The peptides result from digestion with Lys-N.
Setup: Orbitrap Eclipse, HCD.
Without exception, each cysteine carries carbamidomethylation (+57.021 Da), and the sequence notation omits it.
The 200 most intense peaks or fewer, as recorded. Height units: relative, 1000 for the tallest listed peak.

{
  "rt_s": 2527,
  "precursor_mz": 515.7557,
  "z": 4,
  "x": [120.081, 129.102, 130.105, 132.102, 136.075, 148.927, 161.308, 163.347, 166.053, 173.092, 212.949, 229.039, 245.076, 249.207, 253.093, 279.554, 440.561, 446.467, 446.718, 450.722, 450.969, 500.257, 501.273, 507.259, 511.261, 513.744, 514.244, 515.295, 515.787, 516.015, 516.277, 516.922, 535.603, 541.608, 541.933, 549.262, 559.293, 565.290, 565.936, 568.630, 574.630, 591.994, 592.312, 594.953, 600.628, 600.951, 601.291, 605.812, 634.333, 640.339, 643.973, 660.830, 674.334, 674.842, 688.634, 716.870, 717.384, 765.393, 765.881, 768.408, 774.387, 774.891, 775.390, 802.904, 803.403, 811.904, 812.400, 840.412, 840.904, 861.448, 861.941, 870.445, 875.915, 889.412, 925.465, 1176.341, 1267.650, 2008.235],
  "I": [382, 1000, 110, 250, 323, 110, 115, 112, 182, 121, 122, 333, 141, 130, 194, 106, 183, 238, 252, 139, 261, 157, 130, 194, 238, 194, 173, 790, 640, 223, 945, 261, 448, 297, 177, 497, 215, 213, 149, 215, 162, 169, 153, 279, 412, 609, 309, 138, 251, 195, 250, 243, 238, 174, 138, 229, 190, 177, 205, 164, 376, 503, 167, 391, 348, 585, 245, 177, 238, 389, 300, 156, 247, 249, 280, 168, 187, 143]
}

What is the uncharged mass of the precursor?
The calculation (m/z − 1.00728) × 4 returns 2058.994 Da.

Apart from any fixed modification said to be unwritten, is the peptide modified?
No, none to report.

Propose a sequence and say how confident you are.
KRTDLCDHALHISHDEL - very strong

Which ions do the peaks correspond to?
y_1 132.102 | b_4 501.273 | p-H2O^4 511.261 | b_8^2 513.744 | b_8^2 iso1 514.244 | b_9^2 549.262 | b_15^3 600.628 | b_10^2 605.812 | b_11^2 674.334 | b_11^2 iso1 674.842 | b_13-H2O^2 765.393 | b_13-NH3^2 765.881 | b_6 774.387 | b_6 iso1 775.390 | b_7 889.412

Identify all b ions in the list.
b4, b6, b7, b8, b9, b10, b11 and b15.

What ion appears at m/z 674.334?
The ion observed at m/z 674.334 is b_11^2. It represents the first 11 residues (KRTDLCDHALH), charge 2+.

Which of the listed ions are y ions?
y1.

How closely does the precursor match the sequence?
Calculation gives m/z 515.7549, hence an error of +1.5 ppm.